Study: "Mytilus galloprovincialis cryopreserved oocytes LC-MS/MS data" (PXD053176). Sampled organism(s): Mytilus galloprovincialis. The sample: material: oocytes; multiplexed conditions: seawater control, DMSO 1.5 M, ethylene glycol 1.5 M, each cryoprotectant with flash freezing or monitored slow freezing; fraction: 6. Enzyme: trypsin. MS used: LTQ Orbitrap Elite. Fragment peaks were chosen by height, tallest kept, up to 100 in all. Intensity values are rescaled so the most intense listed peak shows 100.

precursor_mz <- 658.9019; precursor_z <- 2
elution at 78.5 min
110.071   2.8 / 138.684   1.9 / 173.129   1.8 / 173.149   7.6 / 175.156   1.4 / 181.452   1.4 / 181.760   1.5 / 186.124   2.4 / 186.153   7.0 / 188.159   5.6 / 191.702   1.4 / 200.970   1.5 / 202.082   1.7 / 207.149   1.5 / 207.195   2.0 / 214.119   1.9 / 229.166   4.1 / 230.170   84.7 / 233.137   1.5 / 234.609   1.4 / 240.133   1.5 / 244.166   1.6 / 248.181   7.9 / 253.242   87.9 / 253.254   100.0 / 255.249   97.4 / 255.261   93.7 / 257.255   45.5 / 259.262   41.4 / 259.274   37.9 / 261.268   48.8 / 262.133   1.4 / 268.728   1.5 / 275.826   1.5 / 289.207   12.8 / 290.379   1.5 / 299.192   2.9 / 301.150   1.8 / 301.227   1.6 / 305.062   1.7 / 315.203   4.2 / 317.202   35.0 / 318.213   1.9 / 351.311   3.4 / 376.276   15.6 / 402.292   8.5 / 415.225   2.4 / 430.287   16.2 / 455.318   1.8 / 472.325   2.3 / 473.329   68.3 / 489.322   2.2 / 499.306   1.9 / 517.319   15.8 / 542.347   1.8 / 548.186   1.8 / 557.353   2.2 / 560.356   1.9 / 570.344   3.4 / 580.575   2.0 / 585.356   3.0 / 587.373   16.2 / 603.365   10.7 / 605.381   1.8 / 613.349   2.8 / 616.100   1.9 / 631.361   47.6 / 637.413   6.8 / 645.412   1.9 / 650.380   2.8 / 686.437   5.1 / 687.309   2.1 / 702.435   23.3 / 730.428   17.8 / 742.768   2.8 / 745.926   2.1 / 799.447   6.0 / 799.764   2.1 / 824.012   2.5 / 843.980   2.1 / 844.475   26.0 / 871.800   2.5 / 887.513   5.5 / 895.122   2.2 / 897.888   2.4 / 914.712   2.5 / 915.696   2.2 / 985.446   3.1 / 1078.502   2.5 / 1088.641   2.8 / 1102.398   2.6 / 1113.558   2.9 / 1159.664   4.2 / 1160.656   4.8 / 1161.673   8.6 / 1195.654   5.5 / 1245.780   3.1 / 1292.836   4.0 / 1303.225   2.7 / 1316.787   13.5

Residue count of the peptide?
8 residues long.

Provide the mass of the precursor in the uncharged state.
The calculation (m/z − 1.00728) × 2 returns 1315.789 Da.

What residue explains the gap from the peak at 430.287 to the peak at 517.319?
Observed difference: 87.032. Matching residue: serine (S). Residue mass: 87.032.

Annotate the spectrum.
230.170: intact tag; 289.207: a(1); 301.150: internal-SNV; 317.202: b(1); 376.276: y(1); 402.292: a(2); 430.287: b(2); 455.318: y(2)-18; 473.329: y(2); 489.322: a(3); 499.306: b(3)-18; 517.319: b(3); 570.344: y(3)-17; 587.373: y(3); 603.365: a(4); 613.349: b(4)-18; 631.361: b(4); 686.437: y(4); 702.435: a(5); 730.428: b(5); 844.475: b(6); 887.513: y(6); 1316.787: prec

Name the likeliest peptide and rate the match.
[+229.1629]-SLSNVNPK[+229.1629]
Certainty: almost certain, 99%
Next best: none